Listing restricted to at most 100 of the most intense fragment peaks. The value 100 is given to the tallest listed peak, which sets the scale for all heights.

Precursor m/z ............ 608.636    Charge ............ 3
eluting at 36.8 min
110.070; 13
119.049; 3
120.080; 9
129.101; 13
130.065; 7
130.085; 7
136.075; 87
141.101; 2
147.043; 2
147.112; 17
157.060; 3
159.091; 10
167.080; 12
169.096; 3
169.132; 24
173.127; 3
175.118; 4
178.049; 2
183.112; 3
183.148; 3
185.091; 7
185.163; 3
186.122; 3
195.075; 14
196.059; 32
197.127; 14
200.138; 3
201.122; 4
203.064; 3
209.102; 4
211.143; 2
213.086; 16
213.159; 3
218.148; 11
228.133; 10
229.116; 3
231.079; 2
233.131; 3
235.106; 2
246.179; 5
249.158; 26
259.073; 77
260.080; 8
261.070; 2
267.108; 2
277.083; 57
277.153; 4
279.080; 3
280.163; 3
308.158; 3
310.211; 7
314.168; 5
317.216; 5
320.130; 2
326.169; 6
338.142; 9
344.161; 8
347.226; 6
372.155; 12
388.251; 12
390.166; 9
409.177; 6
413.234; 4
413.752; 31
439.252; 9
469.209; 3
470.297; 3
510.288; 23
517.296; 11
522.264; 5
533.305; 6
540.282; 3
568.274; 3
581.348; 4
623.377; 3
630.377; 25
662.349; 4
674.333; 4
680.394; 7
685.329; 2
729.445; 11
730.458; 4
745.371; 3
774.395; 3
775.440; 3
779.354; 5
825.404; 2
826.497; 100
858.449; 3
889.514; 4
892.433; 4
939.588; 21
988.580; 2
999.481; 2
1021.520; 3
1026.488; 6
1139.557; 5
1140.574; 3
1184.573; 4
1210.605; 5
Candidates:
1. YLAEHALSNYEWTVK - 99%
PTMs: none
Precursor neutral mass: 1822.886 Da
Annotation:
147.11	y1
246.18	y2
347.23	y3
533.31	y4
662.35	y5
825.40	y6
1026.49	y8
1139.56	y9
1210.61	y10
674.33	y11++
277.15	b2
685.33	b6
999.48	b9
129.10	y1-H2O
130.09	y1-NH3
249.16	a2
314.17	internal LAE
338.14	internal AEH
409.18	internal AEHA
110.07	Imm-H
136.08	Imm-Y
159.09	Imm-W
Likely interfering peptide: EM(+15.99)LPVLEAVAK [z=2] - y2 218.15, b2 277.08, y3 317.22, y4 388.25, b3 390.17, y5 517.30, y6 630.38, y7 729.45, y8 826.50

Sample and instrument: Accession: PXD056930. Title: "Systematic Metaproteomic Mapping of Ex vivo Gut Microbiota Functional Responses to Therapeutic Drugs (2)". The sample: organism: human gut metagenome; material: feces (ex vivo cultured gut microbiota). Digest: trypsin. For these measurements the instrument was Orbitrap Exploris 480 and fragmentation was done by HCD.